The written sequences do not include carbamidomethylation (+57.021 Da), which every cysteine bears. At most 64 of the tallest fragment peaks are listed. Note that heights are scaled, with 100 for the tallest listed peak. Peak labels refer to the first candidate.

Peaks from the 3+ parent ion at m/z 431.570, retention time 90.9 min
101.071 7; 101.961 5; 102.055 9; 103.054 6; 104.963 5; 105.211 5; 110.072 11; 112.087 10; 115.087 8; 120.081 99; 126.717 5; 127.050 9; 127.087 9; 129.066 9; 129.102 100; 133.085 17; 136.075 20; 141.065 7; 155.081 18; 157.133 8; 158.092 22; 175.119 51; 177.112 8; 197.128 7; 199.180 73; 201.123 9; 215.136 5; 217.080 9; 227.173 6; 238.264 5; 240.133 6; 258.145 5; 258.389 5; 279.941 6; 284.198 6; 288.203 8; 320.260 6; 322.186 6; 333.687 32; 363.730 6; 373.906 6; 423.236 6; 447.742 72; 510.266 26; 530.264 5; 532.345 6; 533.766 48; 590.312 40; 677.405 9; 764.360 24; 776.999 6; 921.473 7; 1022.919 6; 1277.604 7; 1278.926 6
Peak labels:
m/z 175.12: y1 +R
m/z 322.19: y2 +F
m/z 423.24: y3 +T
m/z 510.27: y4 +S
m/z 333.69: y5++ +R
m/z 447.74: y7++ +LD
m/z 533.77: y9++ +GD
m/z 590.31: y10++ +L
m/z 227.17: b2 +LL
m/z 284.20: b3 +G
m/z 158.09: y1-NH3
m/z 764.36: y6-NH3
m/z 199.18: a2
m/z 112.09: R-NH3 immonium
m/z 120.08: F immonium
Candidate: LLGDLDRSTFR
Assignment confidence: near certain
Modified residues: none; Elemental formula: C56H93N17O18; Theoretical neutral mass: 1291.6884 Da; Share of listed intensity explained: 57%; Bonds covered: 9 of 10; Protein match: COMM domain-containing protein 5 (COMMD5, Q9GZQ3); Position in protein: 39-49; Protein's organism: Homo sapiens; Neutral mass: 1291.688 Da

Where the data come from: The sample was taken from Homo sapiens. Recorded for this sample: material: peripheral blood mononuclear cells; treatment: untreated control; extract: cytoplasmic proteins; method: LC-MS/MS, Q Exactive. Digestion was done with trypsin. The technique used to fragment the peptides was HCD.